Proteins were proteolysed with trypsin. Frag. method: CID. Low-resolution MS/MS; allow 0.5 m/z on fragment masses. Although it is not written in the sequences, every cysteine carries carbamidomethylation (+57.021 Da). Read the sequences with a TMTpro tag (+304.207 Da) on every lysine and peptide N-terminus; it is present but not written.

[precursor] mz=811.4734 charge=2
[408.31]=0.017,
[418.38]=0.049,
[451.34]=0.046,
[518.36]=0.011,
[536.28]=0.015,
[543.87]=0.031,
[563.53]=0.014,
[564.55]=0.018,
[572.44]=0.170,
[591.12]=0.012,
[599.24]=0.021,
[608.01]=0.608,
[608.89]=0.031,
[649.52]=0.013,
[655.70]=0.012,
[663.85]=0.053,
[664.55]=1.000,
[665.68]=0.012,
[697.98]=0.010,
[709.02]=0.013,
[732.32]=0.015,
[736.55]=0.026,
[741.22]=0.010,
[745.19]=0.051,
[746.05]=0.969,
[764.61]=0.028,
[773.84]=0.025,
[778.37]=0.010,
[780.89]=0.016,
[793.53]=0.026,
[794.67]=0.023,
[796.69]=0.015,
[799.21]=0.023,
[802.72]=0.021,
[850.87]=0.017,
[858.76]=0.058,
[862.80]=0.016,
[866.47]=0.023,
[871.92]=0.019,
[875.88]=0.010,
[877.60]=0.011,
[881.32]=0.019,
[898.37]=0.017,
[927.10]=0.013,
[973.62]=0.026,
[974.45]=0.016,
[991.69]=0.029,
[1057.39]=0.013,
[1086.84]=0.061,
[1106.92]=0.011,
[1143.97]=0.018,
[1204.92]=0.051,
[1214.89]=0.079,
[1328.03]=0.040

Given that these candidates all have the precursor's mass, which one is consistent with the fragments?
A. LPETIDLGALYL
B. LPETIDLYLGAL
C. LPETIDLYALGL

A fits best.

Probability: 0.99
What each peak is: 572.44 = b8^2 | 1214.89 = b9 | 1086.84 = b7 | 858.76 = b5 | 1204.92 = y11 | 418.38 = b1 | 1328.03 = b10 | 764.61 = y7 | 973.62 = b6 | 802.72 = precursor-H2O^2 | 974.45 = b6+i